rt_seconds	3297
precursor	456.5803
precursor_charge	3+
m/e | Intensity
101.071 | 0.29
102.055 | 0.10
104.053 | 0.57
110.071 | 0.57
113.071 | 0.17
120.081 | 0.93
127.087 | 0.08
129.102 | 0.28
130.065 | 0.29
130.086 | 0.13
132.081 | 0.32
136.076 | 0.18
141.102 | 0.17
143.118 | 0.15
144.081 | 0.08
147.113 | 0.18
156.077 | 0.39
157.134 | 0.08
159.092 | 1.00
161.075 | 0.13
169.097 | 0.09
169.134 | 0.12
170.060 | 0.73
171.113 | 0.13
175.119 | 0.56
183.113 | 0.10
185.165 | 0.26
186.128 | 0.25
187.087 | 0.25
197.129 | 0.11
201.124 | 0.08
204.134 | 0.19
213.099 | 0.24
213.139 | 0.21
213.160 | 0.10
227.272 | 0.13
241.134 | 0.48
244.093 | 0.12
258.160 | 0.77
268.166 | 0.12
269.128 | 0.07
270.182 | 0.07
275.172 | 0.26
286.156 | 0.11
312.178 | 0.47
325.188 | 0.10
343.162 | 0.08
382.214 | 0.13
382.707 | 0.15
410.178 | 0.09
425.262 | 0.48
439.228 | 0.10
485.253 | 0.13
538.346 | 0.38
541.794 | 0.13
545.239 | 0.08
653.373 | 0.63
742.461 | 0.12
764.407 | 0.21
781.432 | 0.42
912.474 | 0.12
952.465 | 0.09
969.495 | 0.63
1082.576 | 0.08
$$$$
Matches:
- WVLGMQDLLHR | secure, 99%
PTMs: none; Chemical formula: C62H98N18O15S; Calculated monoisotopic mass: 1366.7180 Da; Precursor mass error: +0.8 ppm; Cleavages seen: 9 of 10; Residues whose order the peaks leave open: W1-V2
Labelled peaks: 159.092 -> Imm-W; 258.160 -> a2+; 653.373 -> y5+; 969.495 -> y8+; 104.053 -> Imm-M; 110.071 -> Imm-H; 175.119 -> y1+; 425.262 -> y3+; 312.178 -> y2+; 781.432 -> y6+; 538.346 -> y4+; 101.071 -> Imm-Q; 185.165 -> internal VL-CO; 764.407 -> y6-NH3+; 382.707 -> y6-NH3++; 143.118 -> internal LG-CO; 171.113 -> internal LG; 382.214 -> y6-H2O++; 541.794 -> y9++; 485.253 -> y8++; 912.474 -> y7+; 244.093 -> internal QD; 286.156 -> b2+; 213.160 -> internal VL; 952.465 -> y8-NH3+; 1082.576 -> y9+; 270.182 -> internal VLG

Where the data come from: The digest was prepared with trypsin. The technique used to fragment the peptides was HCD.